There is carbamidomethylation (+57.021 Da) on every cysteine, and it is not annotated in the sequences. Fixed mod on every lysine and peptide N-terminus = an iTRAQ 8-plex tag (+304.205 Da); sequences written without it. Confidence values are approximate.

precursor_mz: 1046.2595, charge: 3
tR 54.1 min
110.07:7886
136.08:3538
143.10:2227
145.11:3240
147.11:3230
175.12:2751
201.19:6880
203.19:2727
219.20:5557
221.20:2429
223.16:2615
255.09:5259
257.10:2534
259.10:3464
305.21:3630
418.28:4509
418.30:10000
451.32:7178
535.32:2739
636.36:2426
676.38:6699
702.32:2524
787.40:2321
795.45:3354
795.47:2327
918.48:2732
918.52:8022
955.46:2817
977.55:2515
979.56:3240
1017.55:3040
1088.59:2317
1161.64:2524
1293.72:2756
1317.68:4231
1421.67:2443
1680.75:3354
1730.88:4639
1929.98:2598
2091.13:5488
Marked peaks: 451.32: y1+ +K | 795.45: y5+ | 979.56: y7+ +AL | 1293.72: y10+ +SQV | 418.30: b1+ +I | 676.38: b3+ +EE | 918.52: b5+ +LE | 1317.68: b9+ | 1730.88: b12+ +YIH | 305.21: tag ion
Call: IEELEVANDYIHISQVALGEASK (confidence 90%)
Chemical formula: C125[13C]14H226N34[15N]2O45
Theoretical neutral mass: 3135.6913 Da
Mass error: +20.8 ppm
Explained intensity: 35%
Backbone bonds with an ion: 9 of 22
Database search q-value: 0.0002
Protein match: Nucleoplasmin-like domain-containing protein (Ahy_B03g068619, A0A445AA95)
Position in protein: 16-38
Organism: Arachis hypogaea
Measured neutral mass: 3135.757 Da
Residues whose order the peaks leave open: L4-E5, V6-D9, Y10-H12, S14-V16, A17-L18, G19-S22

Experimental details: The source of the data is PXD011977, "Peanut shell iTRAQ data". The sample comes from Arachis hypogaea. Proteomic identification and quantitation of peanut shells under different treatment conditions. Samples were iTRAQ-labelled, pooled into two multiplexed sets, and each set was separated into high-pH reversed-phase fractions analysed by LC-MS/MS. Conditions of this sample: run type: fraction series; material: shell; extract: high-pH reversed-phase peptide fraction; itraq channels: mixed treatment conditions. Digestion was done with trypsin. Analysis was carried out on TripleTOF 5600.